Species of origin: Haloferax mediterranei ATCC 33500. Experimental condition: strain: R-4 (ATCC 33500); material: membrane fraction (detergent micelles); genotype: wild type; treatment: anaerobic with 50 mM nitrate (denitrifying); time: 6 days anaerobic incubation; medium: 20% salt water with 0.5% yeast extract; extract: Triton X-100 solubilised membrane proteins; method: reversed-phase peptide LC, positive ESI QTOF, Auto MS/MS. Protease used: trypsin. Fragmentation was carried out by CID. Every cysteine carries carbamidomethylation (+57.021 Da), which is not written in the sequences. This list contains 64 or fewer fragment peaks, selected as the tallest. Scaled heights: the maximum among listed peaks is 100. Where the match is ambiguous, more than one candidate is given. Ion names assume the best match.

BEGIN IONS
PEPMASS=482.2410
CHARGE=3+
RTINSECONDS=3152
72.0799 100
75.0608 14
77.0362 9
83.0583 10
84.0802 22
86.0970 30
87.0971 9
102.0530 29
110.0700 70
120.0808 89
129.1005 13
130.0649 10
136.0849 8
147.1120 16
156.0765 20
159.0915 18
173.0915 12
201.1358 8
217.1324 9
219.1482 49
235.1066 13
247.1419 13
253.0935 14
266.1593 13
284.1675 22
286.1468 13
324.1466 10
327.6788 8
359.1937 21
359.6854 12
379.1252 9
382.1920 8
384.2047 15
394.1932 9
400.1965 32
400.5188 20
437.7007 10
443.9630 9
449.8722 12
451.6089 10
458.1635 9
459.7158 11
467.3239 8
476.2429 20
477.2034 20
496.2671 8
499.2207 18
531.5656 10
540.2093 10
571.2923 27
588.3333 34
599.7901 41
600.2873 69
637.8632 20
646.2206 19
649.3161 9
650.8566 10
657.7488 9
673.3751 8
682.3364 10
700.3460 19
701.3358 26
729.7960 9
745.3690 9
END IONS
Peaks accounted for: 72.0799 -> immonium V, 120.0808 -> immonium F, 110.0700 -> immonium H, 219.1482 -> a2, 599.7901 -> y9++, 102.0530 -> immonium E, 571.2923 -> y4, 84.0802 -> immonium K-NH3, 284.1675 -> y2, 476.2429 -> precursor-H2O+++, 700.3460 -> y5, 499.2207 -> b4, 159.0915 -> immonium W, 147.1120 -> y1, 384.2047 -> b3, 253.0935 -> int. HD, 247.1419 -> b2, 266.1593 -> y2-H2O, 129.1005 -> y1-H2O, 286.1468 -> y4++, 437.7007 -> b7++, 682.3364 -> y5-H2O, 649.3161 -> y10++, 745.3690 -> b6
Possible peptides:
* FVHDFVETWHK 99%
Mods: none
Calculated monoisotopic mass: 1443.6935 Da
Error: +5.3 ppm
Explained intensity: 52%
Species: Haloferax mediterranei
Measured neutral mass: 1443.701 Da